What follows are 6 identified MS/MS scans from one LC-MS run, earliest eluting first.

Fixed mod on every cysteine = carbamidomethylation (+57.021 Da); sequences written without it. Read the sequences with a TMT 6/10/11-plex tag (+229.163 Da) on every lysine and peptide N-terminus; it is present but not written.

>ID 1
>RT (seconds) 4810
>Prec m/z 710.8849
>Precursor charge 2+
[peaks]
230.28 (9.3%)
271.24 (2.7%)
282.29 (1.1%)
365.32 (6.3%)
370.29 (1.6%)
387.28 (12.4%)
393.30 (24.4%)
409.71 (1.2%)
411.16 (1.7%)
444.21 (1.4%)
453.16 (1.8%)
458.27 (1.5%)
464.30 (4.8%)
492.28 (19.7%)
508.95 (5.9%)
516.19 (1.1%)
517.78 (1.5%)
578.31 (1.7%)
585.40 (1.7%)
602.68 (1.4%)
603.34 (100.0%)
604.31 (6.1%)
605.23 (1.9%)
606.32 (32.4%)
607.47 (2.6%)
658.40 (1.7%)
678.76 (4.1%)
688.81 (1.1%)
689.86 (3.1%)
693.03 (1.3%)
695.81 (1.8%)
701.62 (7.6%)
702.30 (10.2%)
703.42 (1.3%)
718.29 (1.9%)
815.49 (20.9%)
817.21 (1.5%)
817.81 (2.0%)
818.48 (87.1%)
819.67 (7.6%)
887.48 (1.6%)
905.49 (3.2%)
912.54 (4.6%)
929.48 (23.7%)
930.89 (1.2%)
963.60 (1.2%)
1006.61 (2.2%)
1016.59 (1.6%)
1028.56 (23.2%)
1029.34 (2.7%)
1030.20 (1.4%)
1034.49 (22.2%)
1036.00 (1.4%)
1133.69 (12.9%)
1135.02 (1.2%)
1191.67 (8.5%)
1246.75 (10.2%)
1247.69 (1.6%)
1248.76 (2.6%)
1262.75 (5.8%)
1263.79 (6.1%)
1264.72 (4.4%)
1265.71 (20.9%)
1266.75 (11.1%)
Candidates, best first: {"YVNPDSEVLR": "high, 99%"}
Annotated peaks: y2-NH3+ (271.24); a1+ (365.32); y3+ (387.28); b1+ (393.30); a2+ (464.30); b2+ (492.28); y5+ (603.34); y5+ iso1 (604.31); b3+ (606.32); b3+ iso1 (607.47); y7+ (815.49); b5+ (818.48); b5+ iso1 (819.67); b6+ (905.49); y8-NH3+ (912.54); y8+ (929.48); a7+ (1006.61); y9+ (1028.56); b7+ (1034.49); b8+ (1133.69); b9+ (1246.75); b9+ iso1 (1247.69)

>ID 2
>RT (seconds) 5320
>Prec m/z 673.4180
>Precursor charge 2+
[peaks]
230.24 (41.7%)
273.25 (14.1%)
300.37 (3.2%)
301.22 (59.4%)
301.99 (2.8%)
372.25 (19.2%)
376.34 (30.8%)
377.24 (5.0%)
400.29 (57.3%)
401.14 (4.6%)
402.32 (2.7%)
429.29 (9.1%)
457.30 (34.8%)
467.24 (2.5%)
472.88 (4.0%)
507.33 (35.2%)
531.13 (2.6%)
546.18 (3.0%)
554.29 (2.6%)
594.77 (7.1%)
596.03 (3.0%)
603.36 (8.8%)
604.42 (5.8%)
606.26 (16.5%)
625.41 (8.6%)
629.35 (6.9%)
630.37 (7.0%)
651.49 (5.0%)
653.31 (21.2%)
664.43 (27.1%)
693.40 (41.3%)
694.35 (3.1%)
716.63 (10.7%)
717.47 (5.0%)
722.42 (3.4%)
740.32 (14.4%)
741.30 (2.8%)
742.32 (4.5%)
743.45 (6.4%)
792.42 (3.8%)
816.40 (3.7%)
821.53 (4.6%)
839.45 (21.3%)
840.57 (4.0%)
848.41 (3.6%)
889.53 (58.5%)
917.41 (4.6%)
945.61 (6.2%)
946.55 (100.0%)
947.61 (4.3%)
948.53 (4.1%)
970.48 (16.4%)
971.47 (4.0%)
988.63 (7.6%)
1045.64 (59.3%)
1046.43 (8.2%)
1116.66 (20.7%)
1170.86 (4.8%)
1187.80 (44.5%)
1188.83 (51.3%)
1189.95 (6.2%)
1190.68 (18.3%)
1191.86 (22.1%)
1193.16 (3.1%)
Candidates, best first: {"AVGPVSVMK": "high, 99%"}
Annotated peaks: a1+ (273.25); b1+ (301.22); a2+ (372.25); y1+ (376.34); y1+ iso1 (377.24); b2+ (400.29); b2+ iso1 (401.14); a3+ (429.29); b3+ (457.30); y2+ (507.33); b4+ (554.29); y3+ (606.26); a5+ (625.41); b5+ (653.31); precursor-H2O++ (664.43); y4+ (693.40); y4+ iso1 (694.35); b6-H2O+ (722.42); b6+ (740.32); b6+ iso1 (741.30); y5+ (792.42); b7-H2O+ (821.53); b7+ (839.45); b7+ iso1 (840.57); y6+ (889.53); y7+ (946.55); y7+ iso1 (947.61); b8+ (970.48); b8+ iso1 (971.47); y8+ (1045.64)

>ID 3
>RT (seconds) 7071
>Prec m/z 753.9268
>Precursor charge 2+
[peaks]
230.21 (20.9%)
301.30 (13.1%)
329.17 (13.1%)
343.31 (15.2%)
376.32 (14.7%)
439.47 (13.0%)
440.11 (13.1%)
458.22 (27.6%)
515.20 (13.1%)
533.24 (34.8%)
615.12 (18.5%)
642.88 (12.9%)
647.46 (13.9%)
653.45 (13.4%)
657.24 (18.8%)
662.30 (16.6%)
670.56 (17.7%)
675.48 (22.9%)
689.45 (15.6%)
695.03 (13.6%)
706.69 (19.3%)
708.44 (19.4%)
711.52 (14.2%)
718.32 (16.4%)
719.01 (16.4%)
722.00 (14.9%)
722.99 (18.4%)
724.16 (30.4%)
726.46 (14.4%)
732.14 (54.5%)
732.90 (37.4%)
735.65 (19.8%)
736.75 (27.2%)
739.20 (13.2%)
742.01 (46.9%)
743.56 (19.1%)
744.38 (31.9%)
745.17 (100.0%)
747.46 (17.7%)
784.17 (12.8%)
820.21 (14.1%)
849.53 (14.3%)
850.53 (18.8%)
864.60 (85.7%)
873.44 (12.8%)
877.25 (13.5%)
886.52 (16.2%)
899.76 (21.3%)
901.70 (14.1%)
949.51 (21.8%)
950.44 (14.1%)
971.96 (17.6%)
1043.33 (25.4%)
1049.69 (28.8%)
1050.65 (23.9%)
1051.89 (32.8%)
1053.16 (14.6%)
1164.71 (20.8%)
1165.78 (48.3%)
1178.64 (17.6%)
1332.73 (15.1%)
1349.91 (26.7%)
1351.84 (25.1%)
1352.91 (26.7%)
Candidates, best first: {"IATFLNNELSR": "fairly high, 90%"}
Annotated peaks: b1+ (343.31); b3+ (515.20); b4+ (662.30); y6+ (732.14); precursor-H2O++ (745.17); y10+ (1164.71); b10+ (1332.73)

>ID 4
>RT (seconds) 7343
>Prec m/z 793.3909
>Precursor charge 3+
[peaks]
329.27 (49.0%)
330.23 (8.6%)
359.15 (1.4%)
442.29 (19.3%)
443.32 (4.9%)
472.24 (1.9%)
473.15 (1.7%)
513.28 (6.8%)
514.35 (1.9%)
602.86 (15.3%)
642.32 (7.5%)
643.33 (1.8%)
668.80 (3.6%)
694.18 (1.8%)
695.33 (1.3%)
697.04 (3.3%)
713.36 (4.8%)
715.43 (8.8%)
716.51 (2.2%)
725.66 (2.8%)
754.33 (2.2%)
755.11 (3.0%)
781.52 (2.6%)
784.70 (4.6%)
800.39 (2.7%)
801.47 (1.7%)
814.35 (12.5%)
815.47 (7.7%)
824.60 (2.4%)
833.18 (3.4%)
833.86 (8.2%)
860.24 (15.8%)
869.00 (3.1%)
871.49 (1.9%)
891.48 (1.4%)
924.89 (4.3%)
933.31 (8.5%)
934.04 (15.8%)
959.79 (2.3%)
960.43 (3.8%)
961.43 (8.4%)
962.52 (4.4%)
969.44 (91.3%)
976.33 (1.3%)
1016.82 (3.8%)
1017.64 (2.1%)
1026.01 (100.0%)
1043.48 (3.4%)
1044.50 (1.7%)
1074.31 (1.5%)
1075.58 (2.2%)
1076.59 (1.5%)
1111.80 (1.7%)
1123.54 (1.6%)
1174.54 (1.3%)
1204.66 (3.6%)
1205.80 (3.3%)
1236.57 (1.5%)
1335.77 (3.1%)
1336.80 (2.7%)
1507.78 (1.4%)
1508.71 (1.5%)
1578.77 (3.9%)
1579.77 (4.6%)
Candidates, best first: {"AGDEIVFNEMGDASAEALPGR": "high, 99%"}
Annotated peaks: y3+ (329.27); y4+ (442.29); y4+ iso1 (443.32); y5+ (513.28); y5+ iso1 (514.35); b9++ (602.86); y6+ (642.32); y6+ iso1 (643.33); b11++ (697.04); y7+ (713.36); b5+ (715.43); b5+ iso1 (716.51); b12++ (754.33); y8+ (800.39); y8+ iso1 (801.47); b6+ (814.35); b6+ iso1 (815.47); b14++ (833.86); b15++ (869.00); b16++ (933.31); b7+ (961.43); b7+ iso1 (962.52); b17++ (969.44); y11+ (1043.48); y11+ iso1 (1044.50); b8+ (1075.58); b8+ iso1 (1076.59); y12+ (1174.54); b9+ (1204.66); b9+ iso1 (1205.80); b10+ (1335.77); b10+ iso1 (1336.80); b13+ (1578.77); b13+ iso1 (1579.77)

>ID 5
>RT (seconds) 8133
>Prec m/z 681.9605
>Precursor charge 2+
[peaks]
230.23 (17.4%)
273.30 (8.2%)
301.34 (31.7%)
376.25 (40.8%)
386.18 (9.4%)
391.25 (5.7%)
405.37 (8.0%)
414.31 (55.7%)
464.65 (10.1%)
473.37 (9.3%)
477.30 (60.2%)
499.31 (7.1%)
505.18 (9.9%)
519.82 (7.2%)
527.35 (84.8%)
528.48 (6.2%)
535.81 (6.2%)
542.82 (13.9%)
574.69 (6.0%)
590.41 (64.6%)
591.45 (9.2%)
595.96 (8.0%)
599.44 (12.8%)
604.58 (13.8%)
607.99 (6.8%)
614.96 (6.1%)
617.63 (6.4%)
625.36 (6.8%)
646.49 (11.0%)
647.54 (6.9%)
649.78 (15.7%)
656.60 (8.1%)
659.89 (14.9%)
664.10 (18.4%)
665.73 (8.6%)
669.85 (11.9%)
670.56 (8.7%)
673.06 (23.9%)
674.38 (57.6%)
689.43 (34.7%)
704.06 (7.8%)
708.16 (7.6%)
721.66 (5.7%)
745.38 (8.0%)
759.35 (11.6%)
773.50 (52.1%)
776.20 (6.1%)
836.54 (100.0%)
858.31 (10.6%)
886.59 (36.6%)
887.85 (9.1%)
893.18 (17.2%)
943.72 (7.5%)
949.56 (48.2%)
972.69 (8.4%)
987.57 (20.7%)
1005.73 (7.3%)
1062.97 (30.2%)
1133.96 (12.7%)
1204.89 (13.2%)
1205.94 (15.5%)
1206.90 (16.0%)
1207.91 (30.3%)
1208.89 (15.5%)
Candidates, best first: {"ALLFVITK": "high, 99%"}
Annotated peaks: a1+ (273.30); b1+ (301.34); y1+ (376.25); a2+ (386.18); b2+ (414.31); y2+ (477.30); a3+ (499.31); b3+ (527.35); b3+ iso1 (528.48); y3+ (590.41); y3+ iso1 (591.45); precursor-H2O++ (673.06); b4+ (674.38); y4+ (689.43); b5+ (773.50); y5+ (836.54); b6+ (886.59); y6+ (949.56); b7+ (987.57)

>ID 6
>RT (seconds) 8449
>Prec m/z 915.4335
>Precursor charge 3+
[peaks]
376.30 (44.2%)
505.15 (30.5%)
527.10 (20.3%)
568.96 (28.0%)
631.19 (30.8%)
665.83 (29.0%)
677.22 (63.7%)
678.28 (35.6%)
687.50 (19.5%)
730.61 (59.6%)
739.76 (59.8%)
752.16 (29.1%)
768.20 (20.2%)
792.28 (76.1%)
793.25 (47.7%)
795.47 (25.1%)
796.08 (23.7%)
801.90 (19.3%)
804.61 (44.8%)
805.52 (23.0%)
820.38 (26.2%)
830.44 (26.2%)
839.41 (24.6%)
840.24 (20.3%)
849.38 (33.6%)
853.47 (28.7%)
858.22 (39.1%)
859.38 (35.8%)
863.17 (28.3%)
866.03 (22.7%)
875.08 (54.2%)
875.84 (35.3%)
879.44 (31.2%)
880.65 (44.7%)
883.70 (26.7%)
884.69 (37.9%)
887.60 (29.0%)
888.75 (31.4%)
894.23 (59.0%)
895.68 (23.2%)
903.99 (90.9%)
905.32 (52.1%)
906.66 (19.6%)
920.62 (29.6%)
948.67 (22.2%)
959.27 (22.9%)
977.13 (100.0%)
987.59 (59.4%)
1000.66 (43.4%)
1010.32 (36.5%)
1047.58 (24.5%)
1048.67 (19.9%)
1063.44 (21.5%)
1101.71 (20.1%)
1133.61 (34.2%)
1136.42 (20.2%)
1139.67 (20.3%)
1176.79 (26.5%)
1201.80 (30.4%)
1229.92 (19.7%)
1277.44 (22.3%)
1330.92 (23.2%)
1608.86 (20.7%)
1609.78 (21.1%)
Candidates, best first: {"SVENQAELDDFMCALDGDEK": "fairly high, 90%"}
Annotated peaks: y1+ (376.30); y2+ (505.15); b3-H2O+ (527.10); y8++ (568.96); b10++ (665.83); y4+ (677.22); y4+ iso1 (678.28); b11++ (739.76); y5+ (792.28); y5+ iso1 (793.25); b12++ (804.61); a6+ (830.44); b6+ (858.22); y13++ (879.44); b13++ (884.69); y6+ (905.32); b14++ (920.62); y7-NH3+ or a7+ (959.27); b15++ (977.13); b7+ (987.59); b17++ (1063.44); y8+ (1136.42); b12+ (1608.86); b12+ iso1 (1609.78)

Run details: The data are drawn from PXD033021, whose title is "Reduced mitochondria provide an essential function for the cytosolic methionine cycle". Derived from Paratrimastix pyriformis. Recorded for this sample: material: cells; tmt channels: differential centrifugation subcellular fractions (LOPIT). The digesting enzyme was trypsin. Data were collected with CID fragmentation on Orbitrap Fusion. Low-resolution MS/MS; allow 0.5 m/z on fragment masses.